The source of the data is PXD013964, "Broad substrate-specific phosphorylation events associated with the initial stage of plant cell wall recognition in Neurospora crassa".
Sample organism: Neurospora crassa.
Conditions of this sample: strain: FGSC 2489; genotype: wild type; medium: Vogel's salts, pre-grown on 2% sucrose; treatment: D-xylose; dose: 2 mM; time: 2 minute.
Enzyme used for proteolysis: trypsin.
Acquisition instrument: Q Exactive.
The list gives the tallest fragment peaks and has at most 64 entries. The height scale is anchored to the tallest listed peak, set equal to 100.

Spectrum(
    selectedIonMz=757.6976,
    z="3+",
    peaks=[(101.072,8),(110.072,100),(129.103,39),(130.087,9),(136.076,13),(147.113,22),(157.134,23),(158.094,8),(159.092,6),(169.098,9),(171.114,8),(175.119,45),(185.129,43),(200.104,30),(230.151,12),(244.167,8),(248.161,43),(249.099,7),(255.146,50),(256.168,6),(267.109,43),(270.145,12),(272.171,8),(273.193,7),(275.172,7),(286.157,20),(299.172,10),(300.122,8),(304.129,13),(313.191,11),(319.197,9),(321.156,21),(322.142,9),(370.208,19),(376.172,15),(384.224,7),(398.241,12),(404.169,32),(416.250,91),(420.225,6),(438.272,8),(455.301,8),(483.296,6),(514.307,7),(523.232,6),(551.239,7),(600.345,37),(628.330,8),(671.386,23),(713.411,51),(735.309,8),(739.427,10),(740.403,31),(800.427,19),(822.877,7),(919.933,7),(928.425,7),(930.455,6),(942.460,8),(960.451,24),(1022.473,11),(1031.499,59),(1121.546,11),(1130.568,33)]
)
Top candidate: (ac)-SHHFETLQVHAGQEPDPATK (high)
Molecular formula: C99H147N29O33
Calculated monoisotopic mass: 2270.0716 Da
Cleavages seen: 11 of 19
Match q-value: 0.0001
From protein: O-acetylhomoserine aminocarboxypropyltransferase (NCU01652, Q1K4Z1)
Organism: Neurospora crassa
Measured neutral mass: 2270.071 Da
Marked peaks: [(147.113, "y1"), (248.161, "y2"), (319.197, "y3"), (416.250, "y4"), (628.330, "y6"), (942.460, "y9"), (267.109, "b2"), (404.169, "b3"), (551.239, "b4"), (1022.473, "b8"), (1121.546, "b9"), (928.425, "b16²⁺"), (129.103, "y1-H2O"), (130.087, "y1-NH3"), (230.151, "y2-H2O"), (398.241, "y4-H2O"), (249.099, "b2-H2O"), (376.172, "a3"), (270.145, "internal PAT"), (101.072, "imm. Q"), (110.072, "imm. H")]